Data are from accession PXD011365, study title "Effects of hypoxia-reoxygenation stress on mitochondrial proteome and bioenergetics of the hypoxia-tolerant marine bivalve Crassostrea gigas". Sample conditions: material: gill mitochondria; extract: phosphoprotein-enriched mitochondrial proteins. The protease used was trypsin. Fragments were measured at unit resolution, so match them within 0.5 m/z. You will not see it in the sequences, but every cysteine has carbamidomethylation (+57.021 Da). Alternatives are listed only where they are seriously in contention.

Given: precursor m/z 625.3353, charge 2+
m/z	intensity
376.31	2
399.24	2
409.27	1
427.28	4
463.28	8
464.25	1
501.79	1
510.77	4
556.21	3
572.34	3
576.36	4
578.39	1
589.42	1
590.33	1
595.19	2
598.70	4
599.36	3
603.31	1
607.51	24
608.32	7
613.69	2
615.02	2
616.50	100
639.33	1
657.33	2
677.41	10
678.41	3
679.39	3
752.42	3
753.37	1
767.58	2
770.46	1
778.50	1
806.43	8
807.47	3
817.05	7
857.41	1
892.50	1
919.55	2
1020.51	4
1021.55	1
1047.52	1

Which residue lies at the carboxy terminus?
Lysine (K).

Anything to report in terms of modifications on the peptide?
Nope.

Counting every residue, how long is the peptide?
11 residues.

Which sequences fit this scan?
  QTTLETLSTQK 0.99

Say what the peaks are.
  376.31 y3+
  427.28 b4-NH3+
  463.28 y4+
  464.25 y4+ isotope
  510.77 y9++
  556.21 b5-NH3+
  576.36 y5+
  616.50 parent-H2O++
  657.33 b6-NH3+
  677.41 y6+
  678.41 y6+ isotope
  806.43 y7+
  807.47 y7+ isotope
  1020.51 y9+
  1021.55 y9+ isotope

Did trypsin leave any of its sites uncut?
None were missed.

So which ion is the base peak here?
The annotation at m/z 616.50 is parent-H2O++, which stands for the whole peptide after loss of water.

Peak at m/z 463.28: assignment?
That's y4+ at m/z 463.28, in other words the last 4 residues (STQK), charge 1+.